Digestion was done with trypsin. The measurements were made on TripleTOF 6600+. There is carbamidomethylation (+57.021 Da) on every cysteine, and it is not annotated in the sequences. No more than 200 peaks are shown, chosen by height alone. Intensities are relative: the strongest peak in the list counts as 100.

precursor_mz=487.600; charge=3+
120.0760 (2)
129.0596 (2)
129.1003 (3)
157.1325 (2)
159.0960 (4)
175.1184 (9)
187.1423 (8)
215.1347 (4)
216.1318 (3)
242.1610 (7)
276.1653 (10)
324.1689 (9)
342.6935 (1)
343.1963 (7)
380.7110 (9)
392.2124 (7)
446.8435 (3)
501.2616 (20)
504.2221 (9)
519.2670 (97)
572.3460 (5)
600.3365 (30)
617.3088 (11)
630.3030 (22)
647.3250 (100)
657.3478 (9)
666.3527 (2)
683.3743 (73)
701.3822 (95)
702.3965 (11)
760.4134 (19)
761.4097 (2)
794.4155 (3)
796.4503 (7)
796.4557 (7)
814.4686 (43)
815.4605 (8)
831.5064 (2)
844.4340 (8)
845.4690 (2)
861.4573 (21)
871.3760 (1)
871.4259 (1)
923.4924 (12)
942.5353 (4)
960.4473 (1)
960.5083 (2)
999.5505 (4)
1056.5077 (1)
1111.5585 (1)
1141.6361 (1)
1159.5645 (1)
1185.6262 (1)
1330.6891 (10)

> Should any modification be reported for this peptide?
Negative.

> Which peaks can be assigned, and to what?
175.12 -> y1, 276.17 -> y2, 519.27 -> y4, 647.33 -> y5, 324.17 -> y5^2+, 760.41 -> y6, 380.71 -> y6^2+, 861.46 -> y7, 960.51 -> y8, 501.26 -> b5, 600.34 -> b6, 701.38 -> b7, 814.47 -> b8, 942.54 -> b9, 999.55 -> b10, 1185.63 -> b11, 630.30 -> y5-17, 844.43 -> y7-17, 683.37 -> b7-18, 796.46 -> b8-18, 343.20 -> TIQ internal, 761.41 -> y6 isotope

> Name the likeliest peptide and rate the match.
KGDSIVTIQGWTR
Confidence in the match: 0.99